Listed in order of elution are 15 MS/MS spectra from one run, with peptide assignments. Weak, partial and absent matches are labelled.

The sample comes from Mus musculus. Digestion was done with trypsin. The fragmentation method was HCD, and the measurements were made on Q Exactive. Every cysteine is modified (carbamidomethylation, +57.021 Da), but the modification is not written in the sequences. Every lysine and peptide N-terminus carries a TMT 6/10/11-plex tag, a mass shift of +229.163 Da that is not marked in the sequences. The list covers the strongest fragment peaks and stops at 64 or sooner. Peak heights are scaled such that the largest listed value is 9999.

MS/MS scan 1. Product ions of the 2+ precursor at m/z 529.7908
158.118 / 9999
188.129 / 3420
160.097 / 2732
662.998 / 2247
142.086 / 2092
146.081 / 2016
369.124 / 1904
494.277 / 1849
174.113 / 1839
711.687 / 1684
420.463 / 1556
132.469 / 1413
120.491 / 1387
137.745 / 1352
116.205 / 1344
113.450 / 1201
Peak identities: none
Leading candidate: no reliable match

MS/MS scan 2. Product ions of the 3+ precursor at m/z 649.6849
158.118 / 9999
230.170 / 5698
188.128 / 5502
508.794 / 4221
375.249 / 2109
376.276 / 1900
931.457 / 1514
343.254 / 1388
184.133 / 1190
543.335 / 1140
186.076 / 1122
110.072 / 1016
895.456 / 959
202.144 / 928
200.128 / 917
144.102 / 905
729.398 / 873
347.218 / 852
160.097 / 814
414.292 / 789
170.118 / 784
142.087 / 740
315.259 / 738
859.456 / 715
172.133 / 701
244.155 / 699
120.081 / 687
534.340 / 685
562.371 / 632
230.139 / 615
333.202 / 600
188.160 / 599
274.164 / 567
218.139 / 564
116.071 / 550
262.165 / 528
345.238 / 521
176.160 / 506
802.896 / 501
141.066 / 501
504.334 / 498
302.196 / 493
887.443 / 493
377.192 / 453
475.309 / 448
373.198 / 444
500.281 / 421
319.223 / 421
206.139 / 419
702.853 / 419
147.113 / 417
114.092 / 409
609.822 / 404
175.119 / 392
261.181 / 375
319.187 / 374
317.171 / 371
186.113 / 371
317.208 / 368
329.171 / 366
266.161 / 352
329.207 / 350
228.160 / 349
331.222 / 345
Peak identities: y1 (376.276); y2 (504.334); y6^2 (508.794); y8^2 (609.822); y10^2 (702.853); y12^2 (802.896); b1 (343.254); b2 (414.292); b3 (543.335); b5 (729.398); b7 (931.457); y2-17^2 (244.155); y6-17^2 (500.281); a1 (315.259); tag ion (230.170)
Leading candidate: LAEGESDNRNQQK (99%)
Chemical formula: C74[13C]8H137N23[15N]2O29
Precursor error: +5.4 ppm
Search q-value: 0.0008
Protein: Metastasis-associated protein MTA2 (Mta2, Q9R190)
Stretches of unproven order: G4-E5, S6-D7, N8-Q11

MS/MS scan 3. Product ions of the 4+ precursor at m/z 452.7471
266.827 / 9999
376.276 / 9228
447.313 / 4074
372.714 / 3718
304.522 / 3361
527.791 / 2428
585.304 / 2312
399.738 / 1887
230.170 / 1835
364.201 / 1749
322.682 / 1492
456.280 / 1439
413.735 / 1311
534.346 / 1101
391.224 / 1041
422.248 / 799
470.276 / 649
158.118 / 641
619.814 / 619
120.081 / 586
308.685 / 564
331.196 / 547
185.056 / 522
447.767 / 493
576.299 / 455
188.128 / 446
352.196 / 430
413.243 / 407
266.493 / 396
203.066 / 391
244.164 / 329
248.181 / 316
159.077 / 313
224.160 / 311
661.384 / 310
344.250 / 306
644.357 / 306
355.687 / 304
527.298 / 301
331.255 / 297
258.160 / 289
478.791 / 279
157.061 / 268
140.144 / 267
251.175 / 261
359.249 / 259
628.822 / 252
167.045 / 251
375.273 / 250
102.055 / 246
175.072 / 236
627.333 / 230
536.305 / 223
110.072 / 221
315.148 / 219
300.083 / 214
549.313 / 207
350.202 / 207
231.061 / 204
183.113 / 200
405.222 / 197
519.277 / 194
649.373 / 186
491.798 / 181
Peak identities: none
Leading candidate: unidentified

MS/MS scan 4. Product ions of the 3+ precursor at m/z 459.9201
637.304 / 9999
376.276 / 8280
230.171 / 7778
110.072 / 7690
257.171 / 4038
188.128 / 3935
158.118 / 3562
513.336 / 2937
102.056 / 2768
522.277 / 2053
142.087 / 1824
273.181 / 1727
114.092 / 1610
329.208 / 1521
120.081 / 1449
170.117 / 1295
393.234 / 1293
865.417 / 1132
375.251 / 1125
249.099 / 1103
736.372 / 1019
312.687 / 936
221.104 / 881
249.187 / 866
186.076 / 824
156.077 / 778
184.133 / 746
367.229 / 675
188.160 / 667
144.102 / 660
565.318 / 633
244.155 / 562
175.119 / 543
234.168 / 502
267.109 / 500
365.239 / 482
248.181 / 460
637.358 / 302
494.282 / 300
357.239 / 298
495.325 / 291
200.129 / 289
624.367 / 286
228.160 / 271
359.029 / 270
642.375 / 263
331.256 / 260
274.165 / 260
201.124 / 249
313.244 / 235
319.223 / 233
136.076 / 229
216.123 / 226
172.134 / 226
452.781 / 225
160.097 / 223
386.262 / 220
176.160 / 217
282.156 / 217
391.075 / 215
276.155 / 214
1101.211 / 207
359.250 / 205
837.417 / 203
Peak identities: y1 (376.276); y2 (513.336); y2^2 (257.171); y3 (642.375); b1 (393.234); b2 (522.277); b3 (637.304); b4 (736.372); b5 (865.417); y1-17 (359.250); y2-18 (495.325); y3-18 (624.367); y3-18^2 (312.687); a1 (365.239); a2 (494.282); a5 (837.417); EH-18 internal (249.099); EH internal (267.109); imm. E (102.056); imm. H (110.072); imm. Y (136.076); tag ion (230.171)
Leading candidate: YEDVEHK (99%)
Chemical formula: C56[13C]8H98N12[15N]2O19
Precursor error: +3.1 ppm
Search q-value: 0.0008
Protein: Mitogen-activated protein kinase kinase kinase 3 (Map3k3, Q61084)
Stretches of unproven order: none

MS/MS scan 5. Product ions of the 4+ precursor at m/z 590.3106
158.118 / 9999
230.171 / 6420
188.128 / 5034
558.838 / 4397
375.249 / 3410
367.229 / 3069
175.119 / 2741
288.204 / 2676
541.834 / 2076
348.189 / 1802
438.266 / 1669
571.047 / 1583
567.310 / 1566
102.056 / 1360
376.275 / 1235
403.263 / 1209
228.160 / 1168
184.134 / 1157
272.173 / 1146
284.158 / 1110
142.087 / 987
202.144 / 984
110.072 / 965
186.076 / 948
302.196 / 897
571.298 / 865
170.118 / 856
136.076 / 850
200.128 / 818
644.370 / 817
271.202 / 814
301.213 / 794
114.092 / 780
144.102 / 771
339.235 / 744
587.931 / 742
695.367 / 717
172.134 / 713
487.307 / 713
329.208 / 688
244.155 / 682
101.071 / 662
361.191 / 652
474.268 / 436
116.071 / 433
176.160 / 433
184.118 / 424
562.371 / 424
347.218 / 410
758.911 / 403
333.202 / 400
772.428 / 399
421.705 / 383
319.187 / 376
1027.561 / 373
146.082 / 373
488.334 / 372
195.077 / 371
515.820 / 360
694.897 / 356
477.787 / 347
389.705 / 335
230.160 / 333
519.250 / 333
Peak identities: y1 (175.119); y2 (288.204); y4 (474.268); y6 (644.370); y7 (772.428); y11^2 (758.911); b1 (367.229); b1^2 (184.118); b2 (438.266); b3 (567.310); b3^2 (284.158); b4 (695.367); b4^2 (348.189); b5^2 (421.705); a1 (339.235); imm. Q (101.071); imm. E (102.056); imm. H (110.072); tag ion (230.171)
Leading candidate: HAEQM(ox)EEKEQGLGELR (99%)
Chemical formula: C93[13C]8H166N26[15N]2O34S
Precursor error: +3.5 ppm
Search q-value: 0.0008
Protein: Golgin subfamily A member 4 (Golga4, Q91VW5)
Stretches of unproven order: E6-E9, G11-L12, G13-E14

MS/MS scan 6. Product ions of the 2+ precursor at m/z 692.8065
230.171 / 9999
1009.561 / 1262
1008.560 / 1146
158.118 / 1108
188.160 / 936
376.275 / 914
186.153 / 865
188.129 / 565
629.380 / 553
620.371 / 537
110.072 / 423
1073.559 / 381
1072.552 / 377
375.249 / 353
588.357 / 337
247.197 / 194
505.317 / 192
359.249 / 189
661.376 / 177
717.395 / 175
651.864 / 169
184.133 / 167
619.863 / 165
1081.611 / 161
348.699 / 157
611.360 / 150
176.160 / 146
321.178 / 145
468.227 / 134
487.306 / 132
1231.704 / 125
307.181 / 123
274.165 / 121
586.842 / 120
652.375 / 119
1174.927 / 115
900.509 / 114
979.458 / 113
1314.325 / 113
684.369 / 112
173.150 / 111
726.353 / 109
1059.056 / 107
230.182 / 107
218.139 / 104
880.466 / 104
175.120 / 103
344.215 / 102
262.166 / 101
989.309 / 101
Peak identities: none
Leading candidate: no peptide assigned

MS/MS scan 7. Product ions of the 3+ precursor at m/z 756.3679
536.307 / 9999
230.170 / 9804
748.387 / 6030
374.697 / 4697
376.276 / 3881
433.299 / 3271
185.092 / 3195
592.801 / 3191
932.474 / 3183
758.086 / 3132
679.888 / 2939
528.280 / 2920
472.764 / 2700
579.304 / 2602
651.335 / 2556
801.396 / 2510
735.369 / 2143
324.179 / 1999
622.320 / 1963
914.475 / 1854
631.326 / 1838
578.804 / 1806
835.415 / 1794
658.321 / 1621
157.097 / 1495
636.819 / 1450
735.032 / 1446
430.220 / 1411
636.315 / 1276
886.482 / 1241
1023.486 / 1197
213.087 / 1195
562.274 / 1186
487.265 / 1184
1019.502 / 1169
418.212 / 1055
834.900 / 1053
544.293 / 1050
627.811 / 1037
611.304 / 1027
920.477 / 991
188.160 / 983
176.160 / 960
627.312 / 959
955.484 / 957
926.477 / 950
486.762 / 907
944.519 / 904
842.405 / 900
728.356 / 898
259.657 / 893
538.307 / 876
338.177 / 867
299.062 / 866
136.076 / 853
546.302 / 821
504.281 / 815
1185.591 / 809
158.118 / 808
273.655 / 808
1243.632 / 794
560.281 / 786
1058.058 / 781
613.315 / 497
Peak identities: y1 (376.276); y2 (536.307); y3 (651.335); y4 (748.387); y4^2 (374.697); y5 (835.415); y5^2 (418.212); y6 (932.474); y7 (1019.502); b2 (546.302); b2^2 (273.655); b3^2 (338.177); b5^2 (430.220); b6^2 (486.762); b7^2 (560.281); b3-17 (658.321); b5-17 (842.405); b6-17 (955.484); prec-64^3 (735.032); tag ion (230.170); prec-64^3 iso1 (735.369)
Leading candidate: CREPSLM(ox)ESPSPDCK (99%)
Chemical formula: C87[13C]8H157N23[15N]2O32S3
Precursor error: +0.9 ppm
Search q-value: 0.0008
Stretches of unproven order: C1-R2, P4-S5

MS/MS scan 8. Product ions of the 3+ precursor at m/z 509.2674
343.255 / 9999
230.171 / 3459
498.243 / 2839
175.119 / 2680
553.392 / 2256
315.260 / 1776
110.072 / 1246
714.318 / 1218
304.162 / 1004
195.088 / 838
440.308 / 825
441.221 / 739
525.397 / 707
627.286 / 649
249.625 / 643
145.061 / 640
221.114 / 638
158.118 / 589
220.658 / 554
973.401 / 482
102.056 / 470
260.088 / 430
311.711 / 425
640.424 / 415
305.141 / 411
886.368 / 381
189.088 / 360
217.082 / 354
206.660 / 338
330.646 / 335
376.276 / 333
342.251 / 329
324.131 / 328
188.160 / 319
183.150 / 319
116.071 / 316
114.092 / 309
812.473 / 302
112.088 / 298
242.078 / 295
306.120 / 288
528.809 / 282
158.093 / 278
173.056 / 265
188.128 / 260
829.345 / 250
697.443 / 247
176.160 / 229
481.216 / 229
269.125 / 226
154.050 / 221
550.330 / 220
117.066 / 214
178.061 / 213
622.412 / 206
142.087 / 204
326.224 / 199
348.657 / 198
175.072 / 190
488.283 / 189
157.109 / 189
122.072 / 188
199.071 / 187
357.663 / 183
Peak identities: y1 (175.119); y2 (304.162); y3 (441.221); y3^2 (221.114); y4 (498.243); y4^2 (249.625); y5 (627.286); y6 (714.318); y6^2 (357.663); y7 (829.345); y8 (886.368); y9 (973.401); b1 (343.255); b2 (440.308); b3 (553.392); b4 (640.424); b5 (697.443); b6 (812.473); y1-18 (157.109); y1-17 (158.093); y4-17 (481.216); y5-18^2 (305.141); y6-18^2 (348.657); b4-18 (622.412); a1 (315.260); a3 (525.397); SG-28 internal (117.066); SG internal (145.061); GD internal (173.056); SE-28 internal (189.088); GH internal (195.088); SE-18 internal (199.071); SE internal (217.082); SGD-18 internal (242.078); SGD internal (260.088); EGH-18 internal (306.120); EGH internal (324.131); imm. E (102.056); imm. H (110.072); imm. R-17 (112.088); tag ion (230.171)
Leading candidate: LPLSGDSEGHER (99%)
Chemical formula: C61[13C]4H105N18[15N]O23
Precursor error: +4.5 ppm
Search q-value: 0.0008
Protein: Triple functional domain protein (Trio, Q0KL02)
Stretches of unproven order: none

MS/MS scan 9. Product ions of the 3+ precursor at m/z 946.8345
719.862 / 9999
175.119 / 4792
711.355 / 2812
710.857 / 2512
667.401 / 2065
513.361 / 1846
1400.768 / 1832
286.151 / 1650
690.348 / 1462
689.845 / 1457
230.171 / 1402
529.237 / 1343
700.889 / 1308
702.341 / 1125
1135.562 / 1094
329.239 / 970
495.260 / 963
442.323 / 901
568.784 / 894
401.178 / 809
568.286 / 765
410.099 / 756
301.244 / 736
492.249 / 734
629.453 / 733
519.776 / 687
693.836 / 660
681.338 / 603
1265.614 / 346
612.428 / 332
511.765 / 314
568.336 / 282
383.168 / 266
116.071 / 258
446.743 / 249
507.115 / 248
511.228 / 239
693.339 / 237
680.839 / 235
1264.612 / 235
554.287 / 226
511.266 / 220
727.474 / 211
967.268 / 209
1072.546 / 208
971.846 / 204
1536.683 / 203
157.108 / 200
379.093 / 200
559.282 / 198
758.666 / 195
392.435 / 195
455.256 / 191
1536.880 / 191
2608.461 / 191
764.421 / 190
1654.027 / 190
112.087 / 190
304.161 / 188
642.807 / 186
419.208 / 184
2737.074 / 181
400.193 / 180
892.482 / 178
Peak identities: none
Leading candidate: no peptide assigned

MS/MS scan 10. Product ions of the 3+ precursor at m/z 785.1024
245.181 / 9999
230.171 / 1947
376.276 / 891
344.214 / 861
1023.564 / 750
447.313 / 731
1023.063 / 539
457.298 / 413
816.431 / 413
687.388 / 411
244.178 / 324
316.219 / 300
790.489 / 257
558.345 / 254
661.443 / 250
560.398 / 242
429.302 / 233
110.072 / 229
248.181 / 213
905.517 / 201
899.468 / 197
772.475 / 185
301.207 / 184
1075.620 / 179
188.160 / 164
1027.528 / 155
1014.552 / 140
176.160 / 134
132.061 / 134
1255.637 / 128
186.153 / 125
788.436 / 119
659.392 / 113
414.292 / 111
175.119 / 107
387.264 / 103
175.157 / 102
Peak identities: none
Leading candidate: no confident match

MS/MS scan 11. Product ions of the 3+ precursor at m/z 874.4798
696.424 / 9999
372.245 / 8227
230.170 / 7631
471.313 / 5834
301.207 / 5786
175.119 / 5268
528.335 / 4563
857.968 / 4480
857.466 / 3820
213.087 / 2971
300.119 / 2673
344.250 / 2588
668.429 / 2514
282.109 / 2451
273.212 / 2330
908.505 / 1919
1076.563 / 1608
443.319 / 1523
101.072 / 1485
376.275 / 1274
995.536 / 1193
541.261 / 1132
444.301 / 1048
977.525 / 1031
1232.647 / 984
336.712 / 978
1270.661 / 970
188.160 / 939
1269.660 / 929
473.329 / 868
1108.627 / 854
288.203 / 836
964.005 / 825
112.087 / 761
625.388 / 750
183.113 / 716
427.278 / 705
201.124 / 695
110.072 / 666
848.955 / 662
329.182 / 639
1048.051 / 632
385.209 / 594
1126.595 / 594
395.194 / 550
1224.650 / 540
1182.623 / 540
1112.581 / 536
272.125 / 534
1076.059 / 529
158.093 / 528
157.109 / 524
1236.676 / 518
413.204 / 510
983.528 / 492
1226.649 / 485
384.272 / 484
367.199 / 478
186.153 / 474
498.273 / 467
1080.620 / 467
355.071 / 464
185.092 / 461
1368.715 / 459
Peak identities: y1 (175.119); y3 (444.301); y5^2 (336.712); y15^2 (857.466); y20^2 (1076.059); b1 (301.207); b2 (372.245); b3 (471.313); b4 (528.335); b5 (625.388); b6 (696.424); b8 (908.505); b9 (995.536); b10 (1108.627); b11 (1236.676); y1-18 (157.109); y1-17 (158.093); y3-17 (427.278); y8-17 (983.528); y10-17 (1182.623); y11-17 (1269.660); y12-17 (1368.715); y15-17^2 (848.955); b9-18 (977.525); a1 (273.212); a2 (344.250); a3 (443.319); a6 (668.429); a10 (1080.620); SL-18 internal (183.113); PD-28 internal (185.092); SL internal (201.124); PD internal (213.087); PDS-18 internal (282.109); PDS internal (300.119); SLQ internal (329.182); PDSL internal (413.204); PDSLQ internal (541.261); imm. Q (101.072); imm. R-17 (112.087); tag ion (230.170); y15^2 iso1 (857.968); y11-17 iso1 (1270.661)
Leading candidate: AAVGPAPDSLQVSAQQAEVELRR (99%)
Chemical formula: C109[13C]4H190N33[15N]O37
Precursor error: +1.5 ppm
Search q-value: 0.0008
Protein: Rab-interacting lysosomal protein (Rilp, Q5ND29)
Stretches of unproven order: P7-D8, V12-E18, V19-E20, L21-R22

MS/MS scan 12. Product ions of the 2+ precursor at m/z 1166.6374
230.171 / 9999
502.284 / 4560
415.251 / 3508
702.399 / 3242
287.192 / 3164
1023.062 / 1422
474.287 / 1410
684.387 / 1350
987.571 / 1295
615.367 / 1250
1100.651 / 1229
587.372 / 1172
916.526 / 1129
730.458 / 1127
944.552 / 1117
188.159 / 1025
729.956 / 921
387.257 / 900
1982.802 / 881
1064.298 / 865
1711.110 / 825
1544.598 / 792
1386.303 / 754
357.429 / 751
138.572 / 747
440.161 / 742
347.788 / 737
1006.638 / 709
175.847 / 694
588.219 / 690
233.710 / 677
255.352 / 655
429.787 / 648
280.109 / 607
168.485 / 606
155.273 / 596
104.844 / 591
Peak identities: b1 (287.192); b2 (415.251); b3 (502.284); b4 (615.367); b5 (702.399); b7 (916.526); b8 (987.571); b9 (1100.651); b5-18 (684.387); a2 (387.257); a3 (474.287); a4 (587.372); tag ion (230.171)
Leading candidate: GQSISITAIKPCAEEAAQ (90%)
Chemical formula: C94[13C]8H172N24[15N]2O33S
Precursor error: +4.0 ppm
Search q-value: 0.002
Protein: Complement component C7 (C7, D3YXF5)
Stretches of unproven order: I6-T7, K10-Q18

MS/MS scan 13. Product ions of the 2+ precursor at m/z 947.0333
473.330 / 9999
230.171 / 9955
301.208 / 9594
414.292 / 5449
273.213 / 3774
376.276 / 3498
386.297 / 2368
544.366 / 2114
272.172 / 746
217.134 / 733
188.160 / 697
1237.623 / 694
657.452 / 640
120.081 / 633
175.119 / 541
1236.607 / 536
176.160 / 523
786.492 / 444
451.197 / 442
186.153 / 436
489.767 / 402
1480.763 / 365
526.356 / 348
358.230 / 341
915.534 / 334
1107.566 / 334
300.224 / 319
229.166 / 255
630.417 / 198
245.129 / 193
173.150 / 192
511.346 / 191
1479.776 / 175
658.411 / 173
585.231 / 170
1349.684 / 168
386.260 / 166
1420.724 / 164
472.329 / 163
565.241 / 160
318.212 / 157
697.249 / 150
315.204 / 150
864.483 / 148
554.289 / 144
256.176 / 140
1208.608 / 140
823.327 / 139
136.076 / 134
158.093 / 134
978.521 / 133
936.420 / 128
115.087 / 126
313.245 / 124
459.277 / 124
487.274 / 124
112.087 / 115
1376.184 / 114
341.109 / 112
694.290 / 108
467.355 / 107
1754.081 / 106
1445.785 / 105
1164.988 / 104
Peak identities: y1 (376.276); y2 (473.330); y3 (544.366); y4 (657.452); y5 (786.492); b8 (1107.566); b8^2 (554.289); b9 (1236.607); b10 (1349.684); b11 (1420.724); y3-18 (526.356); a9 (1208.608); SHPE internal (451.197); tag ion (230.171)
Leading candidate: DLASHPEQELAPK (25%); DLASHPQEELAPK (15%); something unlisted (60%)
These differ by one swap of neighbours.

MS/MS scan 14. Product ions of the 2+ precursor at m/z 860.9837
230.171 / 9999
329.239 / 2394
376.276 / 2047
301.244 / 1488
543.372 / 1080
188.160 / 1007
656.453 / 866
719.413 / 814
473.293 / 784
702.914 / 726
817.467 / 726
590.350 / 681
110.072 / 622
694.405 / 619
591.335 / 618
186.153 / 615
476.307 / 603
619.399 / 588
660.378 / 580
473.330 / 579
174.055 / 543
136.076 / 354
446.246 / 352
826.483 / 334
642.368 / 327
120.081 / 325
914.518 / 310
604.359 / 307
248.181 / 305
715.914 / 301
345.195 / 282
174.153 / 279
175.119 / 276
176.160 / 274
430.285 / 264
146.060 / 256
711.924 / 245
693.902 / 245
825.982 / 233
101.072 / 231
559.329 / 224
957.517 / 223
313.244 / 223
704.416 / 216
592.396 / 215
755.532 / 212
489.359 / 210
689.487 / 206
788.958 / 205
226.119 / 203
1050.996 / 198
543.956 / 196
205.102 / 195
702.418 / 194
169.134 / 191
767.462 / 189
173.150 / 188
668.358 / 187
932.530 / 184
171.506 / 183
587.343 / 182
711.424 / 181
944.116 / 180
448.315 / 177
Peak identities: none
Leading candidate: unknown

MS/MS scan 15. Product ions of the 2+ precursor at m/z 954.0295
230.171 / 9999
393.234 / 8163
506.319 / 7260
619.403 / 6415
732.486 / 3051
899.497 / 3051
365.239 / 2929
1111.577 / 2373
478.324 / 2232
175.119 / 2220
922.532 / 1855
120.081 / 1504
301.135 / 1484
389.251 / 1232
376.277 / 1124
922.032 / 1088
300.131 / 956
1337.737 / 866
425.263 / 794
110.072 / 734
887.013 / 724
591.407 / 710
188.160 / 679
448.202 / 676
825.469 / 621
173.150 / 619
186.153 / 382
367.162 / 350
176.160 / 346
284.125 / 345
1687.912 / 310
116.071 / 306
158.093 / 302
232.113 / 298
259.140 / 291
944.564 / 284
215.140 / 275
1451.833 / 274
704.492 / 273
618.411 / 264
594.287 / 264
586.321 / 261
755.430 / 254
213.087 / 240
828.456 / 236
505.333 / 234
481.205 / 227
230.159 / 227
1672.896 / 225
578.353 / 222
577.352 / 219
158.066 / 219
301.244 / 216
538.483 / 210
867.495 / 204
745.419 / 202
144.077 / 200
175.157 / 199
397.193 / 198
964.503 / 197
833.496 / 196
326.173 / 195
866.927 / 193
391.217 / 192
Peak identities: y1 (175.119); y3 (389.251); y6 (745.419); b1 (393.234); b2 (506.319); b3 (619.403); b4 (732.486); b6 (944.564); y1-17 (158.093); y2-17 (259.140); y7-64 (828.456); y8-64 (899.497); y10-64 (1111.577); y12-64 (1337.737); a1 (365.239); a2 (478.324); a3 (591.407); a4 (704.492); prec-64^2 (922.032); PD internal (213.087); LT internal (215.140); PDA internal (284.125); LPD internal (326.173); tag ion (230.171); prec-64^2 iso1 (922.532)
Leading candidate: YILLPDAM(ox)NIELTR (99%)
Chemical formula: C83[13C]4H144N19[15N]O25S
Precursor error: +0.4 ppm
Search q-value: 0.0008
Protein: Nebulin (Neb, A0A571BF58)
Stretches of unproven order: P5-D6, A7-M8, N9-E11, L12-T13